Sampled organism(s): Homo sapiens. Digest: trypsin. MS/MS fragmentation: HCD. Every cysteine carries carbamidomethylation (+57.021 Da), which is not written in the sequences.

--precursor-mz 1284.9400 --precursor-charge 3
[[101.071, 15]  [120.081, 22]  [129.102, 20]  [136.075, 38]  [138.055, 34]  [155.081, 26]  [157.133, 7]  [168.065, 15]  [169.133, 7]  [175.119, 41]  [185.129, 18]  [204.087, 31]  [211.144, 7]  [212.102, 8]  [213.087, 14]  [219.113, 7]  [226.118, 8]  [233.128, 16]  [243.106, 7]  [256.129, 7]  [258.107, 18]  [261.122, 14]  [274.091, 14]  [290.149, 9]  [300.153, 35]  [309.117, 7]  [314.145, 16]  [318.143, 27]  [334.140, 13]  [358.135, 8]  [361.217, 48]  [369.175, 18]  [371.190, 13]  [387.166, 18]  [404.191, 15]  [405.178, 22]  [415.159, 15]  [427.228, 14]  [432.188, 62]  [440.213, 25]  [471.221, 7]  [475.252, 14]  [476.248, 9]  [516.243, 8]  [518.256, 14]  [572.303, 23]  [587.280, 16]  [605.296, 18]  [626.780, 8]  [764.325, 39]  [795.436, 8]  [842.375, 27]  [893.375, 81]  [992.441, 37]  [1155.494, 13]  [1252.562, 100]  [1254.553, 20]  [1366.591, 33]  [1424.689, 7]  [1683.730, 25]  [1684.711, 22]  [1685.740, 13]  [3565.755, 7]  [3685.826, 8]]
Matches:
  IADAFSPASVDNQLNAQLAAGNPGYNPYVECQDSVR via the M+1 peak, probability 0.85
PTMs: only the fixed ones; Calculated mass: 3850.7857 Da; Share of listed intensity explained: 69%; Taxon: Homo sapiens; Measured neutral mass: 3851.798 Da (M+1 peak)
Matched peaks: {"y1": 175.119, "y3": 361.217, "y4": 476.248, "y6": 764.325, "y7": 893.375, "y8": 992.441, "y9": 1155.494, "y10": 1252.562, "y10^2+": 626.780, "y11": 1366.591, "y14": 1683.730, "y14^2+": 842.375, "b2": 185.129, "b3": 300.153, "b4": 371.190, "b5": 518.256, "b6": 605.296, "b6-18": 587.280, "a2": 157.133, "internal-PG": 155.081, "internal-NP": 212.102, "internal-AF": 219.113, "internal-PY-28": 233.128, "internal-NQ": 243.106, "internal-SPA": 256.129, "internal-ADA": 258.107, "internal-PY": 261.122, "internal-NAQ": 314.145, "internal-PGY": 318.143, "internal-DAF": 334.140, "internal-DNQ": 358.135, "internal-QLNA": 427.228, "internal-NPGY": 432.188, "imm. Q": 101.071, "imm. F": 120.081, "imm. Y": 136.075}